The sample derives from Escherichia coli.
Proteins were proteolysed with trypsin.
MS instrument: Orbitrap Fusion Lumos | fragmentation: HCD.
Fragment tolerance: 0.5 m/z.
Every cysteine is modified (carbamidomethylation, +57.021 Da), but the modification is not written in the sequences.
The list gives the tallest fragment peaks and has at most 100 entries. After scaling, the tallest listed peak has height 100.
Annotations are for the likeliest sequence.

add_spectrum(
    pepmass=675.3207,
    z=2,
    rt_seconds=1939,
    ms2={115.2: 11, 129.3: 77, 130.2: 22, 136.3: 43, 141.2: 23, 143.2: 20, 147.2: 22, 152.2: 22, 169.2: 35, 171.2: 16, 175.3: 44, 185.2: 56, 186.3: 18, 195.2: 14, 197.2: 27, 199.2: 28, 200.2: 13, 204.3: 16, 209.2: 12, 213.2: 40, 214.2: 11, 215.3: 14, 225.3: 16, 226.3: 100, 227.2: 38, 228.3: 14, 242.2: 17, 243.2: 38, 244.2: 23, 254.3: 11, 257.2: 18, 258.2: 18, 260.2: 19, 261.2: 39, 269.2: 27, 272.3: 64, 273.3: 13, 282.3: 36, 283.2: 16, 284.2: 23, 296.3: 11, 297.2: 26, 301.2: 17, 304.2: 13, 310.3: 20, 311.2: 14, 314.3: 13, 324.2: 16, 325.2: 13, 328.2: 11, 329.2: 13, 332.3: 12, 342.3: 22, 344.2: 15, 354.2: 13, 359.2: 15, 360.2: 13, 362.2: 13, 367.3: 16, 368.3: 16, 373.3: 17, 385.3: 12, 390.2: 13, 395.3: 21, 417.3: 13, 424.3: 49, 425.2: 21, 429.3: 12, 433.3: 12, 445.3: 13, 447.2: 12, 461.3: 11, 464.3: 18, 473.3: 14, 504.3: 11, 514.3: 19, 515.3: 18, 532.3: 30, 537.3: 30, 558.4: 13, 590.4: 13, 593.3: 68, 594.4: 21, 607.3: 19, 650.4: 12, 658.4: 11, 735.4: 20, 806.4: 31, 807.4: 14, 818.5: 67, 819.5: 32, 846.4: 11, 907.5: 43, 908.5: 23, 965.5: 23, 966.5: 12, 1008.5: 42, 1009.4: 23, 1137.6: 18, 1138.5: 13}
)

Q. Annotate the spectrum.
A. [(175.3, "y_1 +R"), (304.2, "y_2 +E"), (417.3, "y_3 +I"), (607.3, "y_4 +W[Trp->Kynurenin]"), (735.4, "y_5 +Q"), (806.4, "y_6 +A"), (907.5, "y_7 +T"), (1008.5, "y_8 +T"), (1137.6, "y_9 +E"), (213.2, "b_2 +DP"), (342.3, "b_3 +E"), (590.4, "y_4-NH3"), (195.2, "b_2-H2O"), (324.2, "b_3-H2O"), (185.2, "a_2"), (314.3, "a_3"), (807.4, "y_6 iso1"), (908.5, "y_7 iso1"), (1009.4, "y_8 iso1"), (1138.5, "y_9 iso1")]

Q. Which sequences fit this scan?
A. DPETTAQW[Trp->Kynurenin]IER (90%)

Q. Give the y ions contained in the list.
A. y1, y2, y3, y4, y5, y6, y7, y8 and y9.